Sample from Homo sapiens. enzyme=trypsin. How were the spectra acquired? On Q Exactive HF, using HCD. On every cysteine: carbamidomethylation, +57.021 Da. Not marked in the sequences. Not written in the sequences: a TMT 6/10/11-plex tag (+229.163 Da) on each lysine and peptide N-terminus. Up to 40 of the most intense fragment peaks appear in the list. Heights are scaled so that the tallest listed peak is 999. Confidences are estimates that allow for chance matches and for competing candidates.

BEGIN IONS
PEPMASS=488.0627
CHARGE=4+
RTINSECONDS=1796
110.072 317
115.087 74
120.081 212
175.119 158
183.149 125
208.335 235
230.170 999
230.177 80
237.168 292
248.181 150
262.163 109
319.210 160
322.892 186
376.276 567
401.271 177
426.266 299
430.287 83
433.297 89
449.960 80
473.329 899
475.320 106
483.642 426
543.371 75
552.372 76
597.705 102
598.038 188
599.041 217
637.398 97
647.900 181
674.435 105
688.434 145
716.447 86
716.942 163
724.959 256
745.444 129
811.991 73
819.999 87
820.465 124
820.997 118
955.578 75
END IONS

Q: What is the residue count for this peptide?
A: It has 13 residues.

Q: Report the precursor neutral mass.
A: Multiplying (m/z − 1.00728) by 4 gives a neutral mass of 1948.222 Da.

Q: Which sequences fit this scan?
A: GRPPKPLGGGTPK - very strong, 99%

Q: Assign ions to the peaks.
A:
376.276 → y1
473.329 → y2
237.168 → y2^2
745.444 → y6
955.578 → y8
637.398 → b4
688.434 → b10^2
426.266 → b2-NH3
262.163 → b3-NH3^2
552.372 → int(PPK)
230.170 → intact tag

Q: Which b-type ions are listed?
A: b4 and b10.

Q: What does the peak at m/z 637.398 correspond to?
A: Ion b4 is the peak at m/z 637.398: the first 4 residues (GRPP), charge 1+.

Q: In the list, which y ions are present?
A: y1, y2, y6 and y8.

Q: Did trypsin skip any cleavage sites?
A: None were missed.